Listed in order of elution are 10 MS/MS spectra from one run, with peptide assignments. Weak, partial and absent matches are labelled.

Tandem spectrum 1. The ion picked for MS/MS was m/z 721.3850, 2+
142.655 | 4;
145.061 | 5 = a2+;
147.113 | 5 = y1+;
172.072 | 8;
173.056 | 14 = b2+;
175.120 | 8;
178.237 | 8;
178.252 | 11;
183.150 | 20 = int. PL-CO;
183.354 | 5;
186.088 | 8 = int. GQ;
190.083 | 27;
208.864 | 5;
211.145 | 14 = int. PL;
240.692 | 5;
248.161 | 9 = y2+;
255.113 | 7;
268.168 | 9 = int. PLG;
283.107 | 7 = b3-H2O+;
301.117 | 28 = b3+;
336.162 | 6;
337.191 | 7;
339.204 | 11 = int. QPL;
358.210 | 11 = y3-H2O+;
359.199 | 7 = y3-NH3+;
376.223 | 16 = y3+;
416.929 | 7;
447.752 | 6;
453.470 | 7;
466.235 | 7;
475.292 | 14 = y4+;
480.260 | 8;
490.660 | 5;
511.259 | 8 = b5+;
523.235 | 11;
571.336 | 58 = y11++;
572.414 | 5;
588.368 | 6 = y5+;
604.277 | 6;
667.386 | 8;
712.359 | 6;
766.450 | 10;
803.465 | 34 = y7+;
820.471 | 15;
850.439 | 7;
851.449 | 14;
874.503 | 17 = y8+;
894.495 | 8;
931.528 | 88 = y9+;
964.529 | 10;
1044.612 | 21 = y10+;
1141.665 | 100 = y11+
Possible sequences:
- N[+0.9840]GQPLGASQLVQTK (98%)
Organism: Caenorhabditis elegans | Order not shown by the fragments: N1-G2, S8-Q9

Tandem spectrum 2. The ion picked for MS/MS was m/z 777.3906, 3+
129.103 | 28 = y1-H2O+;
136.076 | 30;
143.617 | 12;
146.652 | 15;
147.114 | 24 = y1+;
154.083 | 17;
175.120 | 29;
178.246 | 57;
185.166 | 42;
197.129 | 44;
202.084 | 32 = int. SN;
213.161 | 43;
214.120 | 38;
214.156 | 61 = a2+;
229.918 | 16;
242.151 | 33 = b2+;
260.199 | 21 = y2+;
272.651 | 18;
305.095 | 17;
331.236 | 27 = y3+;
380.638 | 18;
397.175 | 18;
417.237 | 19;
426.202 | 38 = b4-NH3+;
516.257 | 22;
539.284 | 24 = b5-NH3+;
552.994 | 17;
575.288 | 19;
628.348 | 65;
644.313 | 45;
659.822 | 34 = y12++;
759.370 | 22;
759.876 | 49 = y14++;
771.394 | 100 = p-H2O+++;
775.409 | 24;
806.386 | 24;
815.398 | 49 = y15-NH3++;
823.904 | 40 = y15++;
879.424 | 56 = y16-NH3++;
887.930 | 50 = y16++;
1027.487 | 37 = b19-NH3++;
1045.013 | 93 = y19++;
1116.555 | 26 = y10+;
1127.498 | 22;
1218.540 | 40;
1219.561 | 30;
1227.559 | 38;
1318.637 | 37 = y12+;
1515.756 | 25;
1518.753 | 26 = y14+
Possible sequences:
- QISNLQQSISDAEQRGEN[+0.9840]ALK (85%)
- QISNLQQSISDAEQ[+0.9840]RGENALK (5%)
Organism: Homo sapiens | Order not shown by the fragments: Q1-I2, S3-L5, S8-I9, S10-D11, A12-N18

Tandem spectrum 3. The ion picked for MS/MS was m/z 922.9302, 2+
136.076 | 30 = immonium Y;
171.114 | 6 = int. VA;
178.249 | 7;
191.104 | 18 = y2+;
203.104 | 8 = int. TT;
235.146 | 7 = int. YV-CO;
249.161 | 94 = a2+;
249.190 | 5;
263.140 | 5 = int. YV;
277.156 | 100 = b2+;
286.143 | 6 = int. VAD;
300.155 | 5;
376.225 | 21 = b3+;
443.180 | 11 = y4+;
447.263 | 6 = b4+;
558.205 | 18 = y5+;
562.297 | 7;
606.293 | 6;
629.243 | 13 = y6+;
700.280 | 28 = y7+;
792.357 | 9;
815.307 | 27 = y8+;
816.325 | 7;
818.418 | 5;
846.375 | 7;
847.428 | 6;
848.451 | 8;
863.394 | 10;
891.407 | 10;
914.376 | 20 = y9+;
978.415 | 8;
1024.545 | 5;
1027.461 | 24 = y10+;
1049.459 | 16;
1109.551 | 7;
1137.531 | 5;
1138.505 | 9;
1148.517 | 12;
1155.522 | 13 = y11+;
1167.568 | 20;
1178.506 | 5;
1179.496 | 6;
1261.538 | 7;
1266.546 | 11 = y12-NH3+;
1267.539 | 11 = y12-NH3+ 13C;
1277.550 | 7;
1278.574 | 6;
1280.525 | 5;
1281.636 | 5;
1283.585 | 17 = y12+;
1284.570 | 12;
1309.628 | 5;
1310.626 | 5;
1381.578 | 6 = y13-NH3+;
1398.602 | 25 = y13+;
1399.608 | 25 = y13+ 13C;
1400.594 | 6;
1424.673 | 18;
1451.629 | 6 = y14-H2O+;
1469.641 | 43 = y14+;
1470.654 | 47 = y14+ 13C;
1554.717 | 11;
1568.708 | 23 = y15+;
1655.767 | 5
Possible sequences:
- LYVADQQLVDAADETTA with a sodium ion in place of a proton (+21.982 Da) (unlocalised) (90%)
Organism: Caenorhabditis elegans

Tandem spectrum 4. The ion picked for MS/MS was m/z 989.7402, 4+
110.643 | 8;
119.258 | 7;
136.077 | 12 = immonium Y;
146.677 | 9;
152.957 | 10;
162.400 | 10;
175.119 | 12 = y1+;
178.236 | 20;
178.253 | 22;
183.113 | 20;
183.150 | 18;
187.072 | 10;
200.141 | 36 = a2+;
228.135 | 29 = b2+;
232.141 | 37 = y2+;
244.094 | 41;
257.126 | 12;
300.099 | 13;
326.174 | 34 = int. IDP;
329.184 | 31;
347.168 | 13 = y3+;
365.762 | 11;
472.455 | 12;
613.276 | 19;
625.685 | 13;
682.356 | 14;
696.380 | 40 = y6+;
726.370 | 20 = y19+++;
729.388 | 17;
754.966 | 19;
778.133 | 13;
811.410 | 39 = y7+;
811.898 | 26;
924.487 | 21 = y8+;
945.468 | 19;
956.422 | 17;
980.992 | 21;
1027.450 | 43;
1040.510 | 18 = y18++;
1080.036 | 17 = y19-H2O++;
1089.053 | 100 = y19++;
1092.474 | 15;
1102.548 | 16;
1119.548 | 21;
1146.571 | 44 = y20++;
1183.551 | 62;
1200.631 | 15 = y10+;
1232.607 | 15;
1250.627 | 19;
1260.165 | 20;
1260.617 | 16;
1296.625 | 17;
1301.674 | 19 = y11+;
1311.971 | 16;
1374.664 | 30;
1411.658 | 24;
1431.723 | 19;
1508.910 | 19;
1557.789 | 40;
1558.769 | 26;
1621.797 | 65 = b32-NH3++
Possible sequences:
- QVLAGGSGSVASSATYNIDPFATDSKETYLLDHVIDGR via the M+1 peak (85%)
Organism: Caenorhabditis elegans | Order not shown by the fragments: Q1-V2, L3-I18, F21-E27, Y29-L30, H33-I35

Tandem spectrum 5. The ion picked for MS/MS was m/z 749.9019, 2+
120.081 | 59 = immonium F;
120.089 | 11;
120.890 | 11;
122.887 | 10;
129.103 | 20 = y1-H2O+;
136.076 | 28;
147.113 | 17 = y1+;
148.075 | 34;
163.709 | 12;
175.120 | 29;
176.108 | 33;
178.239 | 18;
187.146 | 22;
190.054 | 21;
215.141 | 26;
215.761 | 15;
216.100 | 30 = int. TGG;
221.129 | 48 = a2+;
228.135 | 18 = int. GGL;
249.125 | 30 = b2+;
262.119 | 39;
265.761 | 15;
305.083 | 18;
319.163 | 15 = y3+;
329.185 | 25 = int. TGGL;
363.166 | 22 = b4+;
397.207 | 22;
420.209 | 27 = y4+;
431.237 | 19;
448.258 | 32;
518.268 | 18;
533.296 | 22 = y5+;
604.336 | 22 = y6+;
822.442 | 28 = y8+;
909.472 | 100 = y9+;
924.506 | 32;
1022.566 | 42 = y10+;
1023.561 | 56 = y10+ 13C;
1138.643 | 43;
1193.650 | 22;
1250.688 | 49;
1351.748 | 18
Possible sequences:
- FTGGLLSAFALTGDK via the M+1 peak (99%)
Organism: Caenorhabditis elegans | Order not shown by the fragments: F1-T2, A8-F9, G13-D14

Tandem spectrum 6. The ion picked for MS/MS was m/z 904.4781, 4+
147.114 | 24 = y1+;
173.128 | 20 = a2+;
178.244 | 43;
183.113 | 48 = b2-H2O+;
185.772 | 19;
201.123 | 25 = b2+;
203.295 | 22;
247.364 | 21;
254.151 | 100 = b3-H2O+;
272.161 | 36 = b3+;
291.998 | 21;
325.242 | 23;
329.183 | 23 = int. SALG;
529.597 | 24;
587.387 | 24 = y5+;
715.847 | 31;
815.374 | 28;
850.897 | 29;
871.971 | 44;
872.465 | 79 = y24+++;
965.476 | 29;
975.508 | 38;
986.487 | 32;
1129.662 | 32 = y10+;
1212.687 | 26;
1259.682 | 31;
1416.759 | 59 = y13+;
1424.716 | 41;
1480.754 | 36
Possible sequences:
- LSALGNVIAC[+57.0215]NDHVAIVHAEISAETEQALVEVLK via the M+1 peak (60%)

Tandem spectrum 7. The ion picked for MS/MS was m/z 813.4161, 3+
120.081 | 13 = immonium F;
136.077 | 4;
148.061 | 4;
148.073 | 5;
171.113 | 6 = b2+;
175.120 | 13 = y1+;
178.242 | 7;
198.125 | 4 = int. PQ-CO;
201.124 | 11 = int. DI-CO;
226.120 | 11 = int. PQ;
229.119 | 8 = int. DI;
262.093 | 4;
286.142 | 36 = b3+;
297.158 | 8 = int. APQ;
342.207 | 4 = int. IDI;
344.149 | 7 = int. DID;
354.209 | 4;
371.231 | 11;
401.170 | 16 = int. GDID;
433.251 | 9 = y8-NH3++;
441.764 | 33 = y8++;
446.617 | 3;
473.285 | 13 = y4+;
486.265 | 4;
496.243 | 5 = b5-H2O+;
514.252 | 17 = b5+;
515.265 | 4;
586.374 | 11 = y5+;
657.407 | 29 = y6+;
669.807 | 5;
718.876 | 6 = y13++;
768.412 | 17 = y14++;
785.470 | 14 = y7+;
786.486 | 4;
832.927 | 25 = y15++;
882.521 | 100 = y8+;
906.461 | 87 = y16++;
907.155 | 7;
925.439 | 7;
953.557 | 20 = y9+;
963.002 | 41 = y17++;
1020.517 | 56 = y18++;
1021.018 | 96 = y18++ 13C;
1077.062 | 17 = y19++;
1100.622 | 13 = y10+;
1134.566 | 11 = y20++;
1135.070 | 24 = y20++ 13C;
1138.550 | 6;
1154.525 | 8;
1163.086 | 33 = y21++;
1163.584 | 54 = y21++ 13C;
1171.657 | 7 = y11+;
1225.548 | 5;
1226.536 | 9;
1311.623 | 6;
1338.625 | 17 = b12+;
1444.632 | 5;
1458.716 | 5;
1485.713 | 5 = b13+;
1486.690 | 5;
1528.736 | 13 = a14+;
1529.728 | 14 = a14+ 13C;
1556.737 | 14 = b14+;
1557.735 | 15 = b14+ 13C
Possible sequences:
- IGDIDIFEVNEAFAPQALAVQR and a sodium ion in place of a proton (+21.982 Da), position not fixed by the fragments (90%)
Organism: Caenorhabditis elegans

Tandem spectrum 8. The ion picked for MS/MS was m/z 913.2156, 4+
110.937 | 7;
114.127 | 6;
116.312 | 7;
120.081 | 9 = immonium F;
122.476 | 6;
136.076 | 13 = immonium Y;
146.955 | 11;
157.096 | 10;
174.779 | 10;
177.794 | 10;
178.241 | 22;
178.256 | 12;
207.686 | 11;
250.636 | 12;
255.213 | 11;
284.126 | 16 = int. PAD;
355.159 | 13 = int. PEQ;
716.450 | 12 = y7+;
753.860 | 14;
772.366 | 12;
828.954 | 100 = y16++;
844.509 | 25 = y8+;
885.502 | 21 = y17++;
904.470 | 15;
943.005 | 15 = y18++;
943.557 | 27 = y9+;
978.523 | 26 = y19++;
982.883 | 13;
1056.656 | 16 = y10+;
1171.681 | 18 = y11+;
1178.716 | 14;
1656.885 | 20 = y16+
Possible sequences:
- STPEQGFNVTLEYNLADLPADTTDLVQAASALKR via the M+1 peak (90%)
Organism: Caenorhabditis elegans | Order not shown by the fragments: S1-L15, P19-T23, A28-R34

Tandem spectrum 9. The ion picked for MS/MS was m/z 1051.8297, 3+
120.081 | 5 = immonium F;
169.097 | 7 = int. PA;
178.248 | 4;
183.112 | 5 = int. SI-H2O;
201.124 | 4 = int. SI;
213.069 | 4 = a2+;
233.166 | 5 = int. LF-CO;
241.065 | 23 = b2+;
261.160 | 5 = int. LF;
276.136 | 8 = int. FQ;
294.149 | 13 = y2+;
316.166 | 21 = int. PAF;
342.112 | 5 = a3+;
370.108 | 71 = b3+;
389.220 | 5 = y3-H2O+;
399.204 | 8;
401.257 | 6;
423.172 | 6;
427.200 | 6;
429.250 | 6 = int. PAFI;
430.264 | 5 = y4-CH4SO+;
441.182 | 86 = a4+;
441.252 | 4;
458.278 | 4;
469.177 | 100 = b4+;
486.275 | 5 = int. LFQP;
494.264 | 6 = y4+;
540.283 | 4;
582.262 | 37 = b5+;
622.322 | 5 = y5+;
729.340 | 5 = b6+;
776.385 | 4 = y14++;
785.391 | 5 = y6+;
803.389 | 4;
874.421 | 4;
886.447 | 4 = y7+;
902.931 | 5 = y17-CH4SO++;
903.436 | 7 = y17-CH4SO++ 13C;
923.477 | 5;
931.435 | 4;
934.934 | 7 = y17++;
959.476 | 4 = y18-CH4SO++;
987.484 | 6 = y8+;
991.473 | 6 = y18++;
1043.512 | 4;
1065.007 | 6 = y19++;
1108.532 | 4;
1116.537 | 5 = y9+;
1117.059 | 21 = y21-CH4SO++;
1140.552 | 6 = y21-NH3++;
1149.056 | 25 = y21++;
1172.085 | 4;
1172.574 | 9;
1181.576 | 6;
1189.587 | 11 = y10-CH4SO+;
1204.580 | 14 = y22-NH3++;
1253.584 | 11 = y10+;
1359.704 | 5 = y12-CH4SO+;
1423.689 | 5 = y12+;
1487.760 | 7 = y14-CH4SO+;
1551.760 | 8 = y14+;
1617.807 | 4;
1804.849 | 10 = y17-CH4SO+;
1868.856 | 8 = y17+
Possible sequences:
- C[+39.9949]PEVLFQPAFIGMEGAGIHETTYQSIM[+15.9949]K (75%)

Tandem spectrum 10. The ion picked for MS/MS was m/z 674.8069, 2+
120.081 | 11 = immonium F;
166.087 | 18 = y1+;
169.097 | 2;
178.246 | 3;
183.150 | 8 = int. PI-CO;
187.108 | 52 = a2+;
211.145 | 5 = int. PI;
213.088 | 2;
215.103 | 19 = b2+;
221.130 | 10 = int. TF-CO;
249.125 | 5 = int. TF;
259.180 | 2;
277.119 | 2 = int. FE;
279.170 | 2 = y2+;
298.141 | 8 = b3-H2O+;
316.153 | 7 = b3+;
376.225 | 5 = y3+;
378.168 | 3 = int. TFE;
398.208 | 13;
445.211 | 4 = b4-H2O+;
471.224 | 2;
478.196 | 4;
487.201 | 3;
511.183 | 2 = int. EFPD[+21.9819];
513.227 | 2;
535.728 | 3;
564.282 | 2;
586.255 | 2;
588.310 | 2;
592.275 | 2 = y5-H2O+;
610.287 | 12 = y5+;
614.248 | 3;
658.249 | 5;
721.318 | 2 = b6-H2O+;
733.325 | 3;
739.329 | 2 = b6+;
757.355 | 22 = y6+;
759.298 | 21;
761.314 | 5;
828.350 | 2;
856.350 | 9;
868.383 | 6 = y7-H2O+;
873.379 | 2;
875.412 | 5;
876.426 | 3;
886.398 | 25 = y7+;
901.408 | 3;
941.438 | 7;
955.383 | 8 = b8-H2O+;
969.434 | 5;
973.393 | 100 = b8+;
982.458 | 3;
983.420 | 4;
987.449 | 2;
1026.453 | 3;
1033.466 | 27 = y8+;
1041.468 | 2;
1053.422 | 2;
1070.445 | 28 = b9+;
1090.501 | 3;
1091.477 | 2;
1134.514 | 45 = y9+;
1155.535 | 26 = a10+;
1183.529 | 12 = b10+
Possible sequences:
- DVTFEFPDPIF and a sodium ion in place of a proton (+21.982 Da), position not fixed by the fragments (90%)
Organism: Caenorhabditis elegans

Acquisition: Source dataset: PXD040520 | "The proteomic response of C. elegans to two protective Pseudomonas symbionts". Organism(s): Caenorhabditis elegans. The sample: material: whole body; genotype: wild type; treatment: Pseudomonas lurida MYb11; time: 12 h post L4 (young adult); medium: peptone-free medium plates. The protease here was trypsin. The measurements used Orbitrap Fusion Lumos as the mass spectrometer and HCD for fragmentation.